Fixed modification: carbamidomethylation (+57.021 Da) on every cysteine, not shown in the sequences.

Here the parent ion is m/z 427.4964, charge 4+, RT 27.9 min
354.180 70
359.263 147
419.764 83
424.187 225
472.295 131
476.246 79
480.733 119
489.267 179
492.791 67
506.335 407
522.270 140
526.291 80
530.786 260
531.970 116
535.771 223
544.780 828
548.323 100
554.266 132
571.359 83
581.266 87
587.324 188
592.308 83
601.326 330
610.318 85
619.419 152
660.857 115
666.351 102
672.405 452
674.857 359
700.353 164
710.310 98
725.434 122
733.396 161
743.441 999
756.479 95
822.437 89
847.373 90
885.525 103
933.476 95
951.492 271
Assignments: [(359.263, "y3 +LVK"), (506.335, "y4 +F"), (619.419, "y5 +I"), (756.479, "y6 +H"), (885.525, "y7 +E"), (733.396, "y12++"), (489.267, "y12+++"), (531.970, "y13+++ +K"), (951.492, "b8"), (476.246, "b8++"), (544.780, "b9++ +H"), (601.326, "b10++ +I"), (674.857, "b11++ +F"), (933.476, "b8-H2O"), (535.771, "b9-H2O++")]
ID: LKHESQVEHIFLVK (confident, 99%)
Modified residues: none; Calculated mass: 1705.9515 Da; Intensity explained: 46%; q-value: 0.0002; Measured neutral mass: 1705.956 Da; Stretches of unproven order: H3-V7, L12-K14

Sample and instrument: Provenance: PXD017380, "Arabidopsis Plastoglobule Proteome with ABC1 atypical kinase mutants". The sample is from Arabidopsis thaliana. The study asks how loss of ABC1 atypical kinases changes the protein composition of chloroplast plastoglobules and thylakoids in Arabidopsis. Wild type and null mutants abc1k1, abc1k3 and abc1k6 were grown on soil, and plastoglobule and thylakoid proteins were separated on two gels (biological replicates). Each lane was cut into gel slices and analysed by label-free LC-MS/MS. Recorded for this sample: strain: Col-0; time: 2.5 weeks growth; medium: soil, 16 hour photoperiod. The sample was digested using trypsin. The mass spectrometer was Q Exactive.